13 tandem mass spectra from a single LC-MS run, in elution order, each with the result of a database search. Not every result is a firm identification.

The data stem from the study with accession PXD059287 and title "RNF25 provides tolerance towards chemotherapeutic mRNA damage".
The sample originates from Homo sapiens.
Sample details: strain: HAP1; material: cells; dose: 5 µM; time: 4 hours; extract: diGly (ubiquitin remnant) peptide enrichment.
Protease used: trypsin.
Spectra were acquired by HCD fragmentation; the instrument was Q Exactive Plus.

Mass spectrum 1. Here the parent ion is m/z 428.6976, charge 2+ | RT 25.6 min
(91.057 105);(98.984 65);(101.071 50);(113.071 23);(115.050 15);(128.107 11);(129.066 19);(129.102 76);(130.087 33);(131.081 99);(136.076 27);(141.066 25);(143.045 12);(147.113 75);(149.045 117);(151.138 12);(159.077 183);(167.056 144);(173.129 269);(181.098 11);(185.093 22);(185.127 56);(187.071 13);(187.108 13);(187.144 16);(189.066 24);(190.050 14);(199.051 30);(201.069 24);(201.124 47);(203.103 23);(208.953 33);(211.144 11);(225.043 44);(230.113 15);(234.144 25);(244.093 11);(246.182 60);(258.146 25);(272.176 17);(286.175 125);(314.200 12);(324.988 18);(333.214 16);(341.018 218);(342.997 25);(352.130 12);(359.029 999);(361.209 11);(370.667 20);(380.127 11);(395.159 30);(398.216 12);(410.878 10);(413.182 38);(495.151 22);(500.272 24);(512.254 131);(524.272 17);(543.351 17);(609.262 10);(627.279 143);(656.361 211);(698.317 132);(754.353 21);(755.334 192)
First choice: TGADVC[+125.0477]R[+10.0083]
Confidence in the match: high
Annotation: {"a(2)+": 131.081, "b(2)-H2O+": 141.066, "b(2)+": 159.077, "y(1)+": 185.127, "b(3)+": 230.113, "internal GAD": 244.093, "y(2)+": 413.182, "y(3)+": 512.254, "y(4)-H2O+": 609.262, "y(4)+": 627.279, "y(5)+": 698.317, "y(6)+": 755.334}

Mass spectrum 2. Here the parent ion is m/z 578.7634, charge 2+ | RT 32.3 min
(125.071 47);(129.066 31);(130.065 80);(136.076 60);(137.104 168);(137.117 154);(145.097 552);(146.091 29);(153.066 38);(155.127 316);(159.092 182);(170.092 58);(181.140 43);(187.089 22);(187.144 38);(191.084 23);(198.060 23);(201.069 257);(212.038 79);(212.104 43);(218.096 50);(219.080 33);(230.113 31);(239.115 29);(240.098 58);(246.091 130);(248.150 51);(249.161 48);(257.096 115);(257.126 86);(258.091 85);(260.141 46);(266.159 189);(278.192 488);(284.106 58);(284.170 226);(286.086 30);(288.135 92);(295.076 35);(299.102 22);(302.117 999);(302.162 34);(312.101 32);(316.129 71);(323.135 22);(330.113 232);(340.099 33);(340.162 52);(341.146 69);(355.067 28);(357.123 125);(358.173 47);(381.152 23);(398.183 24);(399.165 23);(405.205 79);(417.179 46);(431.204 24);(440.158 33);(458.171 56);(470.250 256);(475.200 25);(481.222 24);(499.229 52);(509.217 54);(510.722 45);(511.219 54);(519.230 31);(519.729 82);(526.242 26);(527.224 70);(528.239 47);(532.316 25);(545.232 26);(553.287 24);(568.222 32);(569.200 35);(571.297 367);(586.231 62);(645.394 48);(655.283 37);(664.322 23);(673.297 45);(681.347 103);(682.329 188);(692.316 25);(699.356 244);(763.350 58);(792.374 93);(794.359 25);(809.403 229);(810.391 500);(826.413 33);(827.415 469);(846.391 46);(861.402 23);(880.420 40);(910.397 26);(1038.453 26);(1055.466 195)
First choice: TC[+125.0477]QQTWEK[+8.0142]
Confidence in the match: high
Annotation: {"y(1)-H2O+": 137.117, "y(1)+": 155.127, "imm. W": 159.092, "internal QT-H2O": 212.104, "internal QT": 230.113, "internal QQ": 257.126, "internal TW-CO": 260.141, "y(2)-H2O+": 266.159, "y(2)+": 284.170, "internal TW": 288.135, "a(2)+": 302.117, "b(2)-H2O+": 312.101, "internal WE": 316.129, "b(2)+": 330.113, "internal QQT-H2O": 340.162, "internal C[+125.0477]Q": 357.123, "internal QQT": 358.173, "internal TWE-H2O": 399.165, "y(6)-H2O++": 405.205, "internal TWE": 417.179, "b(3)-H2O+": 440.158, "b(3)+": 458.171, "y(3)+": 470.250, "y(7)-H2O++": 519.230, "y(7)-NH3++": 519.729, "y(7)++": 528.239, "y(4)-H2O+": 553.287, "b(4)-H2O+": 568.222, "b(4)-NH3+": 569.200, "y(4)+": 571.297, "b(4)+": 586.231, "y(5)-H2O+": 681.347, "y(5)-NH3+": 682.329, "y(5)+": 699.356, "y(6)-H2O+": 809.403, "y(6)-NH3+": 810.391, "y(6)+": 827.415, "y(7)-NH3+": 1038.453, "y(7)+": 1055.466}

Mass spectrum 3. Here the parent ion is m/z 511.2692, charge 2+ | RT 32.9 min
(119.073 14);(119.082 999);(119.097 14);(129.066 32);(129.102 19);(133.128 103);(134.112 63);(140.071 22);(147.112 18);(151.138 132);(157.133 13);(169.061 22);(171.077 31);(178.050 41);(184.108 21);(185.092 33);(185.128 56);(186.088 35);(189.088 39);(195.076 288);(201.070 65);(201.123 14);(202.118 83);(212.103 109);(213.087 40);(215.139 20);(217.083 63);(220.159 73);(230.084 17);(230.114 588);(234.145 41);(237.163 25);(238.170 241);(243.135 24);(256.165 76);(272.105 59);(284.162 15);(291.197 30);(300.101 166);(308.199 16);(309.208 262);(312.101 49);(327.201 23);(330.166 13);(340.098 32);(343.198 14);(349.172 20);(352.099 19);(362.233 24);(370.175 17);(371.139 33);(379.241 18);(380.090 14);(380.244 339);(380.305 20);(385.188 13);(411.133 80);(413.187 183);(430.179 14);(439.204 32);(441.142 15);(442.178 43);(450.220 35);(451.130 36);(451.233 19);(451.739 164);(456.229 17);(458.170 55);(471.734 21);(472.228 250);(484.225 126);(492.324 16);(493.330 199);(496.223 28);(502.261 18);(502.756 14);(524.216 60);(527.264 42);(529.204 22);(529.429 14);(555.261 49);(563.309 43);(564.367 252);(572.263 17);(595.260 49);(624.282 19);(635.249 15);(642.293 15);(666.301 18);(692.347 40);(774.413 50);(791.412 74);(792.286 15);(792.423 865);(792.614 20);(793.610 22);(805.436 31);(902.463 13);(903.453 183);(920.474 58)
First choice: TQC[+125.0477]ALAASK[+4.0251]
Confidence in the match: high
Annotation: {"y(1)-H2O+": 133.128, "y(1)-NH3+": 134.112, "y(1)+": 151.138, "internal AL-CO": 157.133, "internal AL": 185.128, "a(2)+": 202.118, "b(2)-H2O+": 212.103, "b(2)-NH3+": 213.087, "y(2)-H2O+": 220.159, "b(2)+": 230.114, "y(2)+": 238.170, "internal ALA": 256.165, "internal C[+125.0477]A-CO": 272.105, "y(3)-H2O+": 291.197, "internal C[+125.0477]A": 300.101, "y(3)+": 309.208, "internal ALAA": 327.201, "internal LAAS": 343.198, "y(4)-H2O+": 362.233, "y(4)+": 380.244, "internal C[+125.0477]AL": 413.187, "a(3)+": 430.179, "b(3)-NH3+": 441.142, "y(8)-H2O++": 451.739, "b(3)+": 458.170, "internal C[+125.0477]ALA": 484.225, "y(5)+": 493.330, "parent-H2O++": 502.261, "parent-NH3++": 502.756, "b(4)+": 529.204, "y(6)+": 564.367, "b(5)-H2O+": 624.282, "b(5)+": 642.293, "y(7)-H2O+": 774.413, "y(7)+": 792.423, "y(8)-H2O+": 902.463, "y(8)-NH3+": 903.453, "y(8)+": 920.474}

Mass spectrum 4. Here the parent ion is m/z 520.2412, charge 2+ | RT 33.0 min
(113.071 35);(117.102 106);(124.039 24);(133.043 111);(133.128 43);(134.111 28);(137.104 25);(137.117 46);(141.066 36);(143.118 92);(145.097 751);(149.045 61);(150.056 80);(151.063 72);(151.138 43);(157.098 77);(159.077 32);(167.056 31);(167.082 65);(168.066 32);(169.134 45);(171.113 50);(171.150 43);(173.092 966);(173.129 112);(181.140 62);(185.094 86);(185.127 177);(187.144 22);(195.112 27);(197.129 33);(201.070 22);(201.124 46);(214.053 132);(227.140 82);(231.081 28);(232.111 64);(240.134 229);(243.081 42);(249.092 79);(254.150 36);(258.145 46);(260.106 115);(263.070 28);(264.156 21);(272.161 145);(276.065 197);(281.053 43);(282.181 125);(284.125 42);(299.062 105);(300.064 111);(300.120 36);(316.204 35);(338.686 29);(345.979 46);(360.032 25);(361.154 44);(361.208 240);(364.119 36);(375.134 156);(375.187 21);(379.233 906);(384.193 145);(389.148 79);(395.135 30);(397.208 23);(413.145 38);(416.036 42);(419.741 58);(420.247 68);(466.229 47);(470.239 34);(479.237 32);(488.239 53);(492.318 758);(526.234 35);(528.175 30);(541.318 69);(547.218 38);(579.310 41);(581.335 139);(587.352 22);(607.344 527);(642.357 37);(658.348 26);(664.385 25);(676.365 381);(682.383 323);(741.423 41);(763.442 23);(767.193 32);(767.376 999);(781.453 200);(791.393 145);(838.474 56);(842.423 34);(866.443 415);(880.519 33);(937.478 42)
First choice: TM[+15.9949]DPSC[+125.0477]LK[+4.0251]
Confidence in the match: low
Annotation: {"y(1)-H2O+": 133.128, "y(1)-NH3+": 134.111, "y(1)+": 151.138, "b(2)-CH4SO+": 185.094, "b(2)-H2O+": 231.081, "b(2)+": 249.092, "b(3)-CH4SO+": 300.120, "y(5)++": 338.686, "b(3)+": 364.119, "y(4)+": 579.310, "y(5)+": 676.365, "y(6)+": 791.393}

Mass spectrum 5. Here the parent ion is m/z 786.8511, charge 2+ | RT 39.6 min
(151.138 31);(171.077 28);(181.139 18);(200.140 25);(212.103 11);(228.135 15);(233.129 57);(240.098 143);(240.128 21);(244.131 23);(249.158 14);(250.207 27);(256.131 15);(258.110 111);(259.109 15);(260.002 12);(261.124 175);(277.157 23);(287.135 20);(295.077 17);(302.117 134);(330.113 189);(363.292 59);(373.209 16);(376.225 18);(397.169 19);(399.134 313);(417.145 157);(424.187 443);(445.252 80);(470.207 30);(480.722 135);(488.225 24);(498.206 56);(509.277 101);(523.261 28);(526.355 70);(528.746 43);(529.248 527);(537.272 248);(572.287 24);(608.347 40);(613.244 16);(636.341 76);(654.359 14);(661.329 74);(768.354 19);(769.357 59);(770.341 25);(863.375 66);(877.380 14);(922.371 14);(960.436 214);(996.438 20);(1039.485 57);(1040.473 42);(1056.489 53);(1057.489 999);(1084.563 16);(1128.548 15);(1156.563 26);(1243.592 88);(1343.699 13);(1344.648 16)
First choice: TC[+125.0477]SVPPSDTDTYR[+6.0201]
Confidence in the match: high
Annotation: {"y(1)+": 181.139, "a(2)+": 302.117, "b(2)+": 330.113, "internal PPSD": 397.169, "b(3)-H2O+": 399.134, "b(3)+": 417.145, "y(3)+": 445.252, "y(8)++": 480.722, "b(4)-H2O+": 498.206, "y(9)++": 529.248, "internal PPSDTD": 613.244, "y(5)+": 661.329, "y(7)+": 863.375, "y(8)+": 960.436, "y(9)-H2O+": 1039.485, "y(9)-NH3+": 1040.473, "y(9)+": 1057.489, "y(10)+": 1156.563, "y(11)+": 1243.592}

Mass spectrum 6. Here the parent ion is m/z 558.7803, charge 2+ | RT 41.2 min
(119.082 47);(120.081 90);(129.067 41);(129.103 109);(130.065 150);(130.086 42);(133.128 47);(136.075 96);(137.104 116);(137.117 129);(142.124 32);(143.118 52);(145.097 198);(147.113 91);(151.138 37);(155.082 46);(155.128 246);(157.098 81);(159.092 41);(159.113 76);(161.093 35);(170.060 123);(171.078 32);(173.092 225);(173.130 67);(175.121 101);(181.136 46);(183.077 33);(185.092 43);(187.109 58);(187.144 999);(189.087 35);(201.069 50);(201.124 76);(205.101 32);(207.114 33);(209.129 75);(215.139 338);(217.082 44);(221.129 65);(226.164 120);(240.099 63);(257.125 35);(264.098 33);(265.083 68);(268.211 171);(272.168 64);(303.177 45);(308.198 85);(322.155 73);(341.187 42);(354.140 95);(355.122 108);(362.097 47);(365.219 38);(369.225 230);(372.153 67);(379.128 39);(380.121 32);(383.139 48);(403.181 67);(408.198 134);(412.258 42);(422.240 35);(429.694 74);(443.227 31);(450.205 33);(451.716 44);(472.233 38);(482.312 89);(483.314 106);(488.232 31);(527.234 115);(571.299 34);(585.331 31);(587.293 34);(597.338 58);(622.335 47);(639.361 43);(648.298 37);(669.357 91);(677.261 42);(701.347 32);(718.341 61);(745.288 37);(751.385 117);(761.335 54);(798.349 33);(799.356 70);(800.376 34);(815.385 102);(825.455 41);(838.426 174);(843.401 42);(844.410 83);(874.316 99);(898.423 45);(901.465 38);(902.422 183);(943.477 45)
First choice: TISPM[Oxidation]VMDAK[Label:13C(6)15N(2)]
Confidence in the match: moderate
Next best: TISPMVM[Oxidation]DAK[Label:13C(6)15N(2)] - very low
Too few site-determining ions to place the modification firmly.
Annotation under the best match: {"y(1)-H2O+": 137.117, "y(1)+": 155.128, "a(2)+": 187.144, "b(2)+": 215.139, "y(2)+": 226.164, "y(3)+": 341.187, "y(7)++": 408.198, "y(8)++": 451.716, "y(4)+": 472.233, "y(5)+": 571.299, "y(6)+": 718.341, "y(7)+": 815.385, "y(8)-CH4SO+": 838.426, "y(8)+": 902.422}

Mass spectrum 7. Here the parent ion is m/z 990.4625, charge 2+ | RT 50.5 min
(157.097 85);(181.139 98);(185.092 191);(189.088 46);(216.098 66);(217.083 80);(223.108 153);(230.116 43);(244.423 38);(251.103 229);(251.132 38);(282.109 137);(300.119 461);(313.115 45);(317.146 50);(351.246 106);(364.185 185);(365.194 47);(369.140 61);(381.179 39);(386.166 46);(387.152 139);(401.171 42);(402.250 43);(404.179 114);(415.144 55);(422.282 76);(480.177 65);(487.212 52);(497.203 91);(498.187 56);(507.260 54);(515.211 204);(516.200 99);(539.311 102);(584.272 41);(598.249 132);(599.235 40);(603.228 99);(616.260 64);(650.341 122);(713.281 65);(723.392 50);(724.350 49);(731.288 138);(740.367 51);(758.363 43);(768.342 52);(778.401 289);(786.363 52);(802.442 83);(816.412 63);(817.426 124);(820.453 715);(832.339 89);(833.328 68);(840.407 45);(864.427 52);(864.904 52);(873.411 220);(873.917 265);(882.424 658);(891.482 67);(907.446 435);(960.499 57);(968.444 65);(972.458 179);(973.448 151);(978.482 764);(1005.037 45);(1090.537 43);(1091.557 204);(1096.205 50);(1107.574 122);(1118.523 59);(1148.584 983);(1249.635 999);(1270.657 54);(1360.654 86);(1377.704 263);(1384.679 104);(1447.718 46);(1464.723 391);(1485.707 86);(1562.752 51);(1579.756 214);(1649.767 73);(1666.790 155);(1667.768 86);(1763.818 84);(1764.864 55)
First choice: TDPSDSQTGLAEQC[+125.0477]AGIR[+6.0201]
Confidence in the match: high
Annotation: {"internal PS-CO": 157.097, "y(1)+": 181.139, "internal PS": 185.092, "a(2)+": 189.088, "internal SQ": 216.098, "b(2)+": 217.083, "internal QT": 230.116, "internal DPS-H2O": 282.109, "internal DPS": 300.119, "internal SQT": 317.146, "y(3)+": 351.246, "internal PSDS": 387.152, "b(4)+": 401.171, "y(4)+": 422.282, "b(5)-H2O+": 498.187, "internal PSDSQ": 515.211, "b(5)+": 516.200, "b(6)+": 603.228, "internal PSDSQT": 616.260, "y(5)+": 650.341, "b(7)-H2O+": 713.281, "y(13)-NH3++": 724.350, "b(7)+": 731.288, "y(6)+": 778.401, "b(8)+": 832.339, "y(16)-H2O++": 873.411, "y(16)-NH3++": 873.917, "y(16)++": 882.424, "y(7)+": 907.446, "y(8)+": 978.482, "y(9)+": 1091.557, "y(10)+": 1148.584, "y(11)+": 1249.635, "y(12)-NH3+": 1360.654, "y(12)+": 1377.704, "y(13)-NH3+": 1447.718, "y(13)+": 1464.723, "y(14)+": 1579.756, "y(15)-NH3+": 1649.767, "y(15)+": 1666.790}

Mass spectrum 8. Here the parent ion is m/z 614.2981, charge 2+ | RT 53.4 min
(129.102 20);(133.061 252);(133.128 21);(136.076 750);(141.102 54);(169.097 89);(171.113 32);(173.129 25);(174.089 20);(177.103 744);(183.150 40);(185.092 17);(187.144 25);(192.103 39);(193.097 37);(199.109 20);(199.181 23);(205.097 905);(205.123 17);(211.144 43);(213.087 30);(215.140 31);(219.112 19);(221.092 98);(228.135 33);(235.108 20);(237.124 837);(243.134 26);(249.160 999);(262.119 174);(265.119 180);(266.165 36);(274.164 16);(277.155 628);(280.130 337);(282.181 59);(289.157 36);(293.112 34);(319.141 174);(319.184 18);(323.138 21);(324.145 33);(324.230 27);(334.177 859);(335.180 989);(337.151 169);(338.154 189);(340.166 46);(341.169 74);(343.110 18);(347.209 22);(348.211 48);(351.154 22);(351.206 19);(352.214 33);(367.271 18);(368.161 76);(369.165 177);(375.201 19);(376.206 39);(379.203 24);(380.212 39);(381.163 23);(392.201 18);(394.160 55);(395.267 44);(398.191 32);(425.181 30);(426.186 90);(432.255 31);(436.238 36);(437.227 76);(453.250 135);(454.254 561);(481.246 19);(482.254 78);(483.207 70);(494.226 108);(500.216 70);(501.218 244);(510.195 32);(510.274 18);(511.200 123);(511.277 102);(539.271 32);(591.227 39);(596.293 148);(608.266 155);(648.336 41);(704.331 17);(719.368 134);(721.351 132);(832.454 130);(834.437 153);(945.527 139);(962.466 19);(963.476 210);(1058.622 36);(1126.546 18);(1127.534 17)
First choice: TYELLNC[+125.0477]DK[+4.0251]
Confidence in the match: high
Annotation: {"y(1)-H2O+": 133.128, "imm. Y": 136.076, "a(2)+": 237.124, "b(2)+": 265.119, "y(2)+": 266.165, "b(3)+": 394.160, "y(3)+": 494.226, "y(4)+": 608.266, "y(5)-NH3+": 704.331, "y(5)+": 721.351, "y(6)+": 834.437, "y(7)+": 963.476, "y(8)+": 1126.546}

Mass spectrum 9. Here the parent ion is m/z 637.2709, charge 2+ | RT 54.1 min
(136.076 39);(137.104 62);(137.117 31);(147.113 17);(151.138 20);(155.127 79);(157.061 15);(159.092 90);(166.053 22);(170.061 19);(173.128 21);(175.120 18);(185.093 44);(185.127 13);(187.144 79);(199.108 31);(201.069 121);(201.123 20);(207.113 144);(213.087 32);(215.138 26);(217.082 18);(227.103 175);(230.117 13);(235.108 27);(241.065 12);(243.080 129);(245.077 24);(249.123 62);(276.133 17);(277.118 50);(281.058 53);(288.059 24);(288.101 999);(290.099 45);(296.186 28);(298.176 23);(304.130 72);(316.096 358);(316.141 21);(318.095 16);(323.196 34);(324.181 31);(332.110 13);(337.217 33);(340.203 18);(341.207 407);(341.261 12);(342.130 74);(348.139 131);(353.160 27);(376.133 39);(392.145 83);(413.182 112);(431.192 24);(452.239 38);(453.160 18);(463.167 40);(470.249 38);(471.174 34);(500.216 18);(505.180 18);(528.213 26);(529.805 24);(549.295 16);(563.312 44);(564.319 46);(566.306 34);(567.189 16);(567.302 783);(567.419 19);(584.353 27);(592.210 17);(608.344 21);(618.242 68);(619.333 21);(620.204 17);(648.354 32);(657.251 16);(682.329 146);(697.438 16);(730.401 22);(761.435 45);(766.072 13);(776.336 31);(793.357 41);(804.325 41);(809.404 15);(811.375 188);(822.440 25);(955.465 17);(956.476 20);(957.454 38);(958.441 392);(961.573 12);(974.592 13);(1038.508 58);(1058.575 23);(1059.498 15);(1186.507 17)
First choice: SC[+125.0477]FEDPEWK[+8.0142]
Confidence in the match: high
Annotation: {"y(1)-H2O+": 137.117, "y(1)+": 155.127, "imm. W": 159.092, "internal DP-CO": 185.093, "internal PE-CO": 199.108, "internal DP": 213.087, "internal ED-CO": 217.082, "internal PE": 227.103, "internal ED": 245.077, "internal FE-CO": 249.123, "internal FE": 277.118, "a(2)+": 288.101, "b(2)+": 316.096, "y(2)-H2O+": 323.196, "y(2)-NH3+": 324.181, "y(2)+": 341.207, "internal EDP": 342.130, "internal C[+125.0477]F-CO": 348.139, "internal C[+125.0477]F": 376.133, "internal FED": 392.145, "internal PEW": 413.182, "y(3)-H2O+": 452.239, "b(3)+": 463.167, "y(3)+": 470.249, "internal EDPE": 471.174, "internal DPEW": 528.213, "y(4)-H2O+": 549.295, "y(4)+": 567.302, "b(4)+": 592.210, "internal C[+125.0477]FED": 620.204, "y(5)+": 682.329, "y(6)-H2O+": 793.357, "y(6)+": 811.375, "y(7)+": 958.441, "y(8)+": 1186.507}

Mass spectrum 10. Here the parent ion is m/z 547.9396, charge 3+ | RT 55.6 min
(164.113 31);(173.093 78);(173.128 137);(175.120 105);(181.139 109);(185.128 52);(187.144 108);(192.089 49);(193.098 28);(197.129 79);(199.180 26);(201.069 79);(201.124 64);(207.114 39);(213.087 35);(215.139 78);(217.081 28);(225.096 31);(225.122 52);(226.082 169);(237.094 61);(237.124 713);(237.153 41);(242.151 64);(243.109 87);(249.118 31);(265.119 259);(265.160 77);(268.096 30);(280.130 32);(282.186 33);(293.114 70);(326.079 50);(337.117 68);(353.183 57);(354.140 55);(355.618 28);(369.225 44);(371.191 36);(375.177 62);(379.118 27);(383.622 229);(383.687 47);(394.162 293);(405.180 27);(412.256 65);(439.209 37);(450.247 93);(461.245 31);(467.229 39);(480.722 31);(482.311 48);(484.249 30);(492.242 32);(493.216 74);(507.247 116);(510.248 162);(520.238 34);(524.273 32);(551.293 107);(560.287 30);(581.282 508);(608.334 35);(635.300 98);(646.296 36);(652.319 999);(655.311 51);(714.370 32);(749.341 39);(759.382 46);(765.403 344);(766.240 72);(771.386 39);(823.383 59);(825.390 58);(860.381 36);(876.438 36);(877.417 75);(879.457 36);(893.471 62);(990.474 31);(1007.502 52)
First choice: TYELQNQLAAC[+125.0477]TR[+6.0201]
Confidence in the match: high
Annotation: {"y(1)-NH3+": 164.113, "y(1)+": 181.139, "internal LA": 185.128, "a(2)+": 237.124, "internal LQ": 242.151, "internal QN": 243.109, "b(2)+": 265.119, "y(2)-NH3+": 265.160, "y(2)+": 282.186, "internal YE": 293.114, "internal ELQ-H2O": 353.183, "internal ELQ": 371.191, "b(3)+": 394.162, "internal LQNQ": 484.249, "y(3)-H2O+": 492.242, "y(3)-NH3+": 493.216, "b(4)+": 507.247, "y(3)+": 510.248, "y(4)+": 581.282, "b(5)+": 635.300, "y(5)+": 652.319, "b(6)+": 749.341, "y(6)+": 765.403, "b(7)-NH3+": 860.381, "y(7)-NH3+": 876.438, "b(7)+": 877.417, "y(7)+": 893.471, "b(8)+": 990.474, "y(8)+": 1007.502}

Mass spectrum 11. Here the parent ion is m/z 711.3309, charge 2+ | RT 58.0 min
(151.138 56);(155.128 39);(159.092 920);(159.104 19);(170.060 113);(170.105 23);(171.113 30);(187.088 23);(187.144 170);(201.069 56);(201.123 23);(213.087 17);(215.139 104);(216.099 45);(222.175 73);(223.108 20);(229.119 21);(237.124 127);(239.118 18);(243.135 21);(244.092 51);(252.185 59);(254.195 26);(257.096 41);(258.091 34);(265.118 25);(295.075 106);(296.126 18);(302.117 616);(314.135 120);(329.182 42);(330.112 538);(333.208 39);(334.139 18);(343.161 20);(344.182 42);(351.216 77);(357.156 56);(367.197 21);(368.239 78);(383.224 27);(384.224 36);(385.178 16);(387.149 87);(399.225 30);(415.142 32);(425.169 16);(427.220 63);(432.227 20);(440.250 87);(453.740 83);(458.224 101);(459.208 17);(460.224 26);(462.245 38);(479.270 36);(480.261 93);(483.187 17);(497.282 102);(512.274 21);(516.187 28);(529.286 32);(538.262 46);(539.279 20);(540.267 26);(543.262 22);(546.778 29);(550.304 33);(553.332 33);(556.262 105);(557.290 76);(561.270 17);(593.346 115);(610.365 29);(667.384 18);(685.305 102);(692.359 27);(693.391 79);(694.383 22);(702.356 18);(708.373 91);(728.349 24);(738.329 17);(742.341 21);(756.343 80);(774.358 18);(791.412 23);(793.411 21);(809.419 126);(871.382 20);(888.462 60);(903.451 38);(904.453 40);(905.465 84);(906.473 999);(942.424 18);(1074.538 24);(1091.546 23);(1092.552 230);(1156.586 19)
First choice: TC[+125.0477]WPTDLEEAK[+4.0251]
Confidence in the match: high
Annotation: {"y(1)+": 151.138, "imm. W": 159.092, "internal DL-CO": 201.123, "internal LE-CO": 215.139, "y(2)+": 222.175, "internal DL": 229.119, "internal LE": 243.135, "internal PTD-H2O": 296.126, "a(2)+": 302.117, "internal PTD": 314.135, "b(2)+": 330.112, "y(3)-H2O+": 333.208, "y(3)+": 351.216, "internal C[+125.0477]W-CO": 387.149, "internal C[+125.0477]W": 415.142, "internal PTDL": 427.220, "y(8)++": 453.740, "internal TDLE": 459.208, "y(4)-H2O+": 462.245, "y(4)+": 480.261, "b(3)+": 516.187, "y(9)-NH3++": 538.262, "y(9)++": 546.778, "internal PTDLE": 556.262, "y(5)+": 593.346, "internal PTDLEE": 685.305, "y(6)+": 708.373, "y(7)-H2O+": 791.412, "y(7)+": 809.419, "y(8)-H2O+": 888.462, "y(8)+": 906.473, "y(9)-H2O+": 1074.538, "y(9)+": 1092.552}

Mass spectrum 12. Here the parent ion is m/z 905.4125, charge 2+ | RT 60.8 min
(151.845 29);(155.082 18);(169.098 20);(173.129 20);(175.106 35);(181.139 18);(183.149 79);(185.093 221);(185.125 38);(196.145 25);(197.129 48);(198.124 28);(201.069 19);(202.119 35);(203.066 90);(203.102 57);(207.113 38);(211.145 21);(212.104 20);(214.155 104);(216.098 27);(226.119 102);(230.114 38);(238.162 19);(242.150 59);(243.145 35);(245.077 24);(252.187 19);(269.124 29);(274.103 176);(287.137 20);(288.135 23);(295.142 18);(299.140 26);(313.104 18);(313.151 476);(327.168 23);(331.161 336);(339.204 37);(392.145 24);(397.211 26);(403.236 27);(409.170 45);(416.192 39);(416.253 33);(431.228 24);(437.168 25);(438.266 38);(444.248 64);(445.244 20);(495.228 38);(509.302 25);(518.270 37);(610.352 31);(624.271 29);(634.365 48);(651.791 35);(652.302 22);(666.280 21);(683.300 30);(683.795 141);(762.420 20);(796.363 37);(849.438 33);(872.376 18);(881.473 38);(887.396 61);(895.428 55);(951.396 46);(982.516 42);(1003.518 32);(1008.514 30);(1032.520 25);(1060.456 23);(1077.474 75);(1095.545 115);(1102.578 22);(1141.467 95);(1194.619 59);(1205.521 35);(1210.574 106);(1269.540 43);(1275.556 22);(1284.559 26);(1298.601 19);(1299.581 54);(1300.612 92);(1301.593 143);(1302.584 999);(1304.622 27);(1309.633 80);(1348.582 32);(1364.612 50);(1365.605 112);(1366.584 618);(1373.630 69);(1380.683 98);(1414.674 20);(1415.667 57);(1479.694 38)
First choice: SDAYYC[+125.0477]TGDVTAWTK[+4.0251]
Confidence in the match: high
Annotation: {"b(2)+": 203.066, "y(2)+": 252.187, "b(3)+": 274.103, "a(4)+": 409.170, "b(4)+": 437.168, "y(3)+": 438.266, "y(4)+": 509.302, "y(5)+": 610.352, "y(8)+": 881.473, "y(9)+": 982.516, "y(10)+": 1210.574, "y(11)+": 1373.630}

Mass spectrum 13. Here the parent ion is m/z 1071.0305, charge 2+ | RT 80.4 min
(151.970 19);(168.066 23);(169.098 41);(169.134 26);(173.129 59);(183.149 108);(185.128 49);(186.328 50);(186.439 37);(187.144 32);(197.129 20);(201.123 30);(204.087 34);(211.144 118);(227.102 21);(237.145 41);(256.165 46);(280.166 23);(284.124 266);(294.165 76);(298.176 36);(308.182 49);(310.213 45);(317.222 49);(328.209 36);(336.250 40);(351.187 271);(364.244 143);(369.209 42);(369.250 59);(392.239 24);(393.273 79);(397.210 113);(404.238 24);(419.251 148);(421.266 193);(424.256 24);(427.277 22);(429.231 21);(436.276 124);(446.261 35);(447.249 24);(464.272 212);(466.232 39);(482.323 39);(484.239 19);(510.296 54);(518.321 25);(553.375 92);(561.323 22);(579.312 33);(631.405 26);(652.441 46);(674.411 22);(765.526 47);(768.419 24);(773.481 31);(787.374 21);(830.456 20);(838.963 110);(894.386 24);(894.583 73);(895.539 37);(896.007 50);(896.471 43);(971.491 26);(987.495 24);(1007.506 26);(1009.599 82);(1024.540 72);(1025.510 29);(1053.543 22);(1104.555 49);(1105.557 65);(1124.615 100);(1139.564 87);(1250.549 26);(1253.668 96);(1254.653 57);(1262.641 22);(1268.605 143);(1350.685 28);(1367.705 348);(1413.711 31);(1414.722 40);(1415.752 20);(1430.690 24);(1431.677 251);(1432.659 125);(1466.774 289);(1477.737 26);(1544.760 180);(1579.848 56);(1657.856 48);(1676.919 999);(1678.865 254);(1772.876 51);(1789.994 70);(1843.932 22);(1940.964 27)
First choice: SLPADILYEDQQC[+125.0477]LVFR[+6.0201]
Confidence in the match: high
Annotation: {"a(2)+": 173.129, "b(2)+": 201.123, "b(3)-H2O+": 280.166, "b(3)+": 298.176, "y(2)+": 328.209, "b(4)+": 369.209, "y(3)+": 427.277, "b(5)-H2O+": 466.232, "b(5)+": 484.239, "b(6)-H2O+": 579.312, "y(5)+": 768.419, "y(6)+": 896.471, "y(7)-NH3+": 1007.506, "y(7)+": 1024.540, "y(8)+": 1139.564, "y(9)+": 1268.605, "y(10)+": 1431.677, "y(11)+": 1544.760, "y(12)+": 1657.856, "y(13)+": 1772.876, "y(14)+": 1843.932, "y(15)+": 1940.964}